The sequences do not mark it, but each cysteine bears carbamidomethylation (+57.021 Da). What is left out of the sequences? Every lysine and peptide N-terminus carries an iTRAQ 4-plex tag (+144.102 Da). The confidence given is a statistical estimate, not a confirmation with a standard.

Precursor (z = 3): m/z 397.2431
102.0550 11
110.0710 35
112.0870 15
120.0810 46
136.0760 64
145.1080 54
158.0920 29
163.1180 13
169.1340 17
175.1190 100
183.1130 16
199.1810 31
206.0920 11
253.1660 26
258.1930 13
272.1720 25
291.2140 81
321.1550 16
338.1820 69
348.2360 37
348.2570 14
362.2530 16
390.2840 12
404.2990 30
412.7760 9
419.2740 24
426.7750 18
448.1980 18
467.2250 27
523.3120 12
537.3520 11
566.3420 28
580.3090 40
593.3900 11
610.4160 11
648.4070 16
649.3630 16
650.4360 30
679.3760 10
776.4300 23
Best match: IRPVLEYR
Probability correct: 0.99
Modified residues: only the fixed ones | Molecular formula: C52[13C]3H92N15[15N]O13 | Intensity explained: 49% | Taxon: Mus musculus | Order taken from the database: none
Identified fragments: {"102.06": "imm(E)", "112.09": "imm(R-NH3)", "136.08": "imm(Y)", "145.11": "whole tag", "158.09": "y1-NH3", "175.12": "y1", "258.19": "b1", "321.16": "y2-NH3", "338.18": "y2", "362.25": "b5(2+)", "426.78": "b6(2+)", "467.23": "y3", "580.31": "y4", "593.39": "b4-NH3", "610.42": "b4", "679.38": "y5", "776.43": "y6"}

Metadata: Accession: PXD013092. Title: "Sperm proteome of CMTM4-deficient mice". Organism of origin: Mus musculus. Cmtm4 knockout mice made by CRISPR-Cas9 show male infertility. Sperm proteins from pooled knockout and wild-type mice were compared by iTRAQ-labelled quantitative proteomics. Sample conditions: material: sperm; itraq mix: Cmtm4 knockout and wild type. Protease for the digest: trypsin. Instrument = Q Exactive.